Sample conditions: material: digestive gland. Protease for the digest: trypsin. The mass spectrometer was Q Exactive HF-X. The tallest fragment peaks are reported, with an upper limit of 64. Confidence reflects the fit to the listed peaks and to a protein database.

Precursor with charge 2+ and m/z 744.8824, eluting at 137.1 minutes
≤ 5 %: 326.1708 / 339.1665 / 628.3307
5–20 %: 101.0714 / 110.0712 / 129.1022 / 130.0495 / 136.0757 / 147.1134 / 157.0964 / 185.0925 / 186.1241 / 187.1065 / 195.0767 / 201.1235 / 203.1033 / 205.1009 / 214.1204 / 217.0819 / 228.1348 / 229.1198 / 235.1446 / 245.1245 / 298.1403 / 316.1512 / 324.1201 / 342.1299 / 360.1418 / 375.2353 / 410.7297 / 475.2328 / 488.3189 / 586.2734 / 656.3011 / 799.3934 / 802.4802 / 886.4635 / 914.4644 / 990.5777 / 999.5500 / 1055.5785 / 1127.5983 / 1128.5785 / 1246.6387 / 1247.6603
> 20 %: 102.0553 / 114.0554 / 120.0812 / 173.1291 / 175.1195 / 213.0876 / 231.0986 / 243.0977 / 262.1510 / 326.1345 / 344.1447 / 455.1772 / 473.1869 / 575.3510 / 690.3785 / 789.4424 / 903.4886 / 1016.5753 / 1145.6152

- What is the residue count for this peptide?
  The peptide has 13 residues.

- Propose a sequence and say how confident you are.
  (ac)-AETELNVDSLISR
Est. probability: 0.99
Next best: nothing close

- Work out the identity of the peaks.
  imm E 102.0553, b1+ 114.0554, SL-CO internal 173.1291, y1+ 175.1195, NV-CO internal 186.1241, SL internal 201.1235, ET-CO internal 203.1033, ET-H2O internal 213.0876, NV internal 214.1204, LN internal 228.1348, ET internal 231.0986, b2+ 243.0977, y2-NH3+ 245.1245, y2+ 262.1510, a3+ 316.1512, b3-H2O+ 326.1345, ETE-H2O internal 342.1299, b3+ 344.1447, ETE internal 360.1418, y3+ 375.2353, b4-H2O+ 455.1772, b4+ 473.1869, y4+ 488.3189, y5+ 575.3510, b5+ 586.2734, y6+ 690.3785, y7+ 789.4424, y8-NH3+ 886.4635, y8+ 903.4886, y9-NH3+ 999.5500, y9+ 1016.5753, y10-H2O+ 1127.5983, y10+ 1145.6152

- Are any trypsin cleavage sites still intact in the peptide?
  None present.

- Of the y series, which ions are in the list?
  y1, y2, y3, y4, y5, y6, y7, y8, y9 and y10.

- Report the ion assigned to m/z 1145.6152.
  The identity of the m/z 1145.6152 peak is y10+: the last 10 residues (ELNVDSLISR), charge 1+.

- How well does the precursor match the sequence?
  Against the calculated m/z of 744.8807, the error is +2.3 ppm.